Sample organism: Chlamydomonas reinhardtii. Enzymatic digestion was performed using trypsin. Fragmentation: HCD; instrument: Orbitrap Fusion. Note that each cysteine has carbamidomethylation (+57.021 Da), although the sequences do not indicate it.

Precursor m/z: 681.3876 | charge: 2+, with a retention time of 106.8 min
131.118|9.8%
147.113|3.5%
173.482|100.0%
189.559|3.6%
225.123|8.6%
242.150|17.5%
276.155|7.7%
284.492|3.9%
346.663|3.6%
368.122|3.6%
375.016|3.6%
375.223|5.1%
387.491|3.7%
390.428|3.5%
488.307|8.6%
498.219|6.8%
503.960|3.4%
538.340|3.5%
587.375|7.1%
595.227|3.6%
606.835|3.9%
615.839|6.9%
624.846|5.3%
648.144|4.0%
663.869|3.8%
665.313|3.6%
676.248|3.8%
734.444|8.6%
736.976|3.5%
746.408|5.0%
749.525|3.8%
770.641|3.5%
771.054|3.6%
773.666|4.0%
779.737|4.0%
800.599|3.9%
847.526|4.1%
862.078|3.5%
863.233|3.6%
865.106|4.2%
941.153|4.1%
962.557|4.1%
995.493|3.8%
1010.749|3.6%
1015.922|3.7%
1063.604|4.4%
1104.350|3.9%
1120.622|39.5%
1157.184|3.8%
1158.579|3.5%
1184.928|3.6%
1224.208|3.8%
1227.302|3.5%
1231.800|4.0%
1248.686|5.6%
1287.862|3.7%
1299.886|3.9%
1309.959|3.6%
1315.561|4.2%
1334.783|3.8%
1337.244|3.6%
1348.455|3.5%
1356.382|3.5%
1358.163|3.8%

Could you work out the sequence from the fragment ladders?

The precursor's neutral mass is 1360.761 Da, given m/z 681.3876 and charge 2+.

The y ladder begins at 19.018 (water plus a proton) and is read from the C-terminus:
y1 147.113: +128.095 = K
y2 276.155: +129.042 = E
y3 375.223: +99.068 = V
y4 488.307: +113.084 = L/I
y5 587.375: +99.068 = V
y6 734.444: +147.069 = F
y7 847.526: +113.082 = L/I
y8 962.557: +115.031 = D
y9 1063.604: +101.047 = T
y10 1120.622: +57.018 = G
y11 1248.686: +128.064 = Q
From the last y ion to the whole peptide (MH+): 113.08 = L/I

IQGTDLFVLVEK is the matched peptide, and its calculated mass is 1360.760 Da. Note that the steps do not separate L from I.

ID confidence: confident
Identified fragments: 147.113 is y1, 225.123 is b2-17, 242.150 is b2, 276.155 is y2, 375.223 is y3, 488.307 is y4, 498.219 is b5-17, 587.375 is y5, 615.839 is y11-18(2+), 624.846 is y11(2+), 734.444 is y6, 847.526 is y7, 962.557 is y8, 1063.604 is y9, 1120.622 is y10, 1248.686 is y11